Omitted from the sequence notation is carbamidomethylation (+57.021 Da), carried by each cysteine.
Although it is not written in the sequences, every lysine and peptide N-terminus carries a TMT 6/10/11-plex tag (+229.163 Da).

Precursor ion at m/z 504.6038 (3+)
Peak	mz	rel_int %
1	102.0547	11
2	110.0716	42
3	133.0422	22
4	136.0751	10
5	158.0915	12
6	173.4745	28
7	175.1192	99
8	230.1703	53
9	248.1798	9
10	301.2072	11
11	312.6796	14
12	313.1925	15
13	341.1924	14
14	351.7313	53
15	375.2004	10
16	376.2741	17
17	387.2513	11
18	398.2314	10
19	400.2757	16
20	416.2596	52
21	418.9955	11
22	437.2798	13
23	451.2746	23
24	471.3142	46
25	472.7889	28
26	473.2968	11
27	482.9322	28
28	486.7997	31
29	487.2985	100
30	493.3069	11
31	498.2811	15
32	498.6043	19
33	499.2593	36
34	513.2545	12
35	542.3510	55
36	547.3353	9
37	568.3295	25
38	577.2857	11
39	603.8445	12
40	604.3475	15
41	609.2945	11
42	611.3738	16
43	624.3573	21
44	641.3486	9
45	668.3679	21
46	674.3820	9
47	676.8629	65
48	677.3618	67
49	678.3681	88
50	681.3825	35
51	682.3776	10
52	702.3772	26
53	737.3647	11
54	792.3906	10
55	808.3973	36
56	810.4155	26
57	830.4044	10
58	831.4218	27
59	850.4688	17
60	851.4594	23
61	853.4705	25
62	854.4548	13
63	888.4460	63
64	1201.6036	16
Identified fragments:
y1 +R	175.1192
y4 +GAI	416.2596
y5 +A	487.2985
y6 +H	624.3573
y6++	312.6796
y7 +G	681.3825
y7++	341.1924
y8 +E	810.4155
b1 +A	301.2072
b2 +V	400.2757
b3 +A	471.3142
b4 +A	542.3510
b5 +C	702.3772
b6 +E	831.4218
b7 +G	888.4460
b8++ +H	513.2545
b10++ +AG	577.2857
y1-NH3	158.0915
a5	674.3820
parent-H2O+++	498.6043
imm. E	102.0547
imm. H	110.0716
imm. C(cam)	133.0422
tag ion	230.1703
Assignment: AVAACEGHAGAIR (confidence 99%)
PTMs: only the fixed ones | Calculated mass: 1510.7877 Da | Matched intensity: 47% | Bonds covered: 11 of 12 | From protein: Pre-mRNA-processing factor 19 (CHLRE_02g073650v5, A8I9S6) | Location: 380-392 | Neutral mass: 1510.790 Da | Order not shown by the fragments: A11-I12

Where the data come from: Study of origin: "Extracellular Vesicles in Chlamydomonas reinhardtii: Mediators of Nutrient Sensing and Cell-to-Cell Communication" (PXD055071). The sample originates from Chlamydomonas reinhardtii. Experimental condition: material: extracellular vesicles from culture medium. The protein sample was treated with trypsin for digestion. Peptides were fragmented with HCD and the spectra were recorded on Orbitrap Fusion.